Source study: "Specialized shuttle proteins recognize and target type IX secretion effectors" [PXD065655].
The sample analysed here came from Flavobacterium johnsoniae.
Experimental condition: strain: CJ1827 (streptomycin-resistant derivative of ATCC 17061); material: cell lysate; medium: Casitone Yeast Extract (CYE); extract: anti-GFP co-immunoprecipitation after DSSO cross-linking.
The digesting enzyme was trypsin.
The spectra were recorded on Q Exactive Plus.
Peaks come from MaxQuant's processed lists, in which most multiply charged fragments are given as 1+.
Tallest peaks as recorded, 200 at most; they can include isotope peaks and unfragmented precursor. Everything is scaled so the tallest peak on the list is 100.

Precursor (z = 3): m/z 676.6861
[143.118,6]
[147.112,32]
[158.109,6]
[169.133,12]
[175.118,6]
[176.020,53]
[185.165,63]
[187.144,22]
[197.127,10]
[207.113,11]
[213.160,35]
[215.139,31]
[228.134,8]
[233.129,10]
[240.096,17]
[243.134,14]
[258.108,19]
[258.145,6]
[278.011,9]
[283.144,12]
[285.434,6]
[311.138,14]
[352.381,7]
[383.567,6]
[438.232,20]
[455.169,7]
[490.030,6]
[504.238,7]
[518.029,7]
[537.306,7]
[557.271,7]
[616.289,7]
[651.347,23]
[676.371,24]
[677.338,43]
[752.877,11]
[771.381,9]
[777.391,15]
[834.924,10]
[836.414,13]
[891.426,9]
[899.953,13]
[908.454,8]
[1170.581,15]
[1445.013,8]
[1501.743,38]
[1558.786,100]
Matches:
* VLEQPYKDQYLNVYQK | probable
Mods: none
Monoisotopic mass: 2027.0364 Da
Explained intensity: 51%
Cleavages seen: 7 of 15
Termini: one end was not made by the enzyme
Order not fixed by the main ion series: V1-L2, E3-Q4, P5-K7, D8-L11, Y14-Q15
Assignments:
- y1, 147.112
- a2, 185.165
- b2, 213.160
- LE-CO internal, 215.139
- LN internal, 228.134
- EQ-H2O internal, 240.096
- LE internal, 243.134
- EQ internal, 258.108
- y2-NH3, 258.145
- y3, 438.232
- y4, 537.306
- y5, 651.347
- y12-NH3 2+, 771.381
- y13-H2O 2+, 834.924
- y14 2+, 908.454
- y9, 1170.581
- y12, 1558.786